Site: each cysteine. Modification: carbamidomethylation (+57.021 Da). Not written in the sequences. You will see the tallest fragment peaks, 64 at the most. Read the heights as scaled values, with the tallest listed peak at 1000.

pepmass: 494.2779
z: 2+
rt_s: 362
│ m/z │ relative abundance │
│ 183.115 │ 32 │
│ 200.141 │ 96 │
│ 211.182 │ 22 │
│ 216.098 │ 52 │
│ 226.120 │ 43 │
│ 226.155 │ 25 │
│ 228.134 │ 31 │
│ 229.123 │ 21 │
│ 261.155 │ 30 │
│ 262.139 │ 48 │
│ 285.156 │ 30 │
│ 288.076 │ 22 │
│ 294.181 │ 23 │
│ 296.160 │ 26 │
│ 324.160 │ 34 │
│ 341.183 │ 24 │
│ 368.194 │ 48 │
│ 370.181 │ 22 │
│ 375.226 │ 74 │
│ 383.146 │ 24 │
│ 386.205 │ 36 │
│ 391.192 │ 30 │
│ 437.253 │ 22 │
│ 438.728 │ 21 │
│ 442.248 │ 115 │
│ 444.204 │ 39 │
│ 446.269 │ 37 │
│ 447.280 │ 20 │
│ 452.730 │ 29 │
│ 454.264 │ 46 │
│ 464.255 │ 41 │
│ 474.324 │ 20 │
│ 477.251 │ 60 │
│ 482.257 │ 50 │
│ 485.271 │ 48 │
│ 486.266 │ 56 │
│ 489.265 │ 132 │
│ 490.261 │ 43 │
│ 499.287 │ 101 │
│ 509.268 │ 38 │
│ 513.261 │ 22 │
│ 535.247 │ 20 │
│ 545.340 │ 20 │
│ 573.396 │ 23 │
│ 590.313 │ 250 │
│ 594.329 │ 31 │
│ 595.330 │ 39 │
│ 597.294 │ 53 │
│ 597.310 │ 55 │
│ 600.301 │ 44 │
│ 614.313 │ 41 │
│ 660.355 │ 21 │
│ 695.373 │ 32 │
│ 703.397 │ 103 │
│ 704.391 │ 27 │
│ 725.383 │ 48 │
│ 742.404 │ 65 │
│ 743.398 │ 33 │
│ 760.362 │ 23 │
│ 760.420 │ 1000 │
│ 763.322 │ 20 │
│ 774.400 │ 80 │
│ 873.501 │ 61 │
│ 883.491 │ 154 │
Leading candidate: NIGLTNLDK (prob. 99%)
Formula: C42H74N12O15
Calculated monoisotopic mass: 986.5397 Da
Error: +1.6 ppm
Intensity explained: 56%
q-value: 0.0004
Explained peaks: 262.139: y_2+ +DK, 375.226: y_3+ +L, 489.265: y_4+ +N, 590.313: y_5+ +T, 703.397: y_6+ +L, 760.420: y_7+ +G, 873.501: y_8+ +I, 437.253: y_8++, 228.134: b_2+ +NI, 285.156: b_3+ +G, 499.287: b_5+ +LT, 742.404: y_7-H2O+, 743.398: y_7-NH3+, 482.257: b_5-NH3+, 200.141: a_2+, 485.271: p-H2O++, 216.098: internal TN, 386.205: internal GLTN

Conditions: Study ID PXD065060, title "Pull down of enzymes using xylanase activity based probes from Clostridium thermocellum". Species: Acetivibrio thermocellus DSM 2360. Conditions of this sample: strain: DSM 2360; material: secretome; medium: MTC medium with cellobiose. Proteolysis was carried out with trypsin. MS instrument: timsTOF HT.